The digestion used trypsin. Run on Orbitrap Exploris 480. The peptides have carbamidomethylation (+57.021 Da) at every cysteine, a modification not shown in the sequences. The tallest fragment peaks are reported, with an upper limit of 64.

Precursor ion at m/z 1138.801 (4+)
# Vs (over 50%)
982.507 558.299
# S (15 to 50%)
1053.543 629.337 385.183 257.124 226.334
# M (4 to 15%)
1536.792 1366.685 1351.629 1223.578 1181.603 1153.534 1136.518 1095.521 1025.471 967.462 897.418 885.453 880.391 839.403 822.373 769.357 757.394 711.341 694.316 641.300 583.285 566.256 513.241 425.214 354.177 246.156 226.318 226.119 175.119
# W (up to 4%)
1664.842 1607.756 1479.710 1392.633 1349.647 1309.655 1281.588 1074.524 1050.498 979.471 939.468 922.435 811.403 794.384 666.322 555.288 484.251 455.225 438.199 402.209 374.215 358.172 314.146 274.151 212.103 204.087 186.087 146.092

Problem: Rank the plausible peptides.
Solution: QPQTQQQQQQQQQQQQQQQQQQQQGLGQQAPQQAPSQAR (high)

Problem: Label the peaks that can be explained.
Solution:
m/z 175.12: y1
m/z 186.09: internal QG
m/z 226.12: b2
m/z 246.16: y2
m/z 257.12: internal QQ
m/z 314.15: internal QQG
m/z 354.18: b3
m/z 358.17: internal QTQ
m/z 374.22: y3
m/z 385.18: internal QQQ
m/z 425.21: internal QQAP
m/z 438.20: b4-NH3
m/z 455.23: b4
m/z 513.24: internal QQQQ
m/z 555.29: a5
m/z 558.30: y5
m/z 566.26: b5-NH3
m/z 583.29: b5
m/z 629.34: y6
m/z 694.32: b6-NH3
m/z 711.34: b6
m/z 757.39: y7
m/z 811.40: a7
m/z 822.37: b7-NH3
m/z 839.40: b7
m/z 885.45: y8
m/z 939.47: a8
m/z 967.46: b8
m/z 982.51: y9
m/z 1053.54: y10
m/z 1095.52: b9
m/z 1181.60: y11
m/z 1223.58: b10
m/z 1309.66: y12
m/z 1349.65: y13-NH3
m/z 1351.63: b11
m/z 1366.69: y13
m/z 1536.79: y15
m/z 1607.76: b13
m/z 1664.84: y16

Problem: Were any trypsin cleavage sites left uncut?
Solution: No site was missed.

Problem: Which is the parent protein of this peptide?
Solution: RCG25274, isoform CRA_a (Bsn, A6I338), residues 3769 to 3807.

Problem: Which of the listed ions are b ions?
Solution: b2, b3, b4, b5, b6, b7, b8, b9, b10, b11 and b13.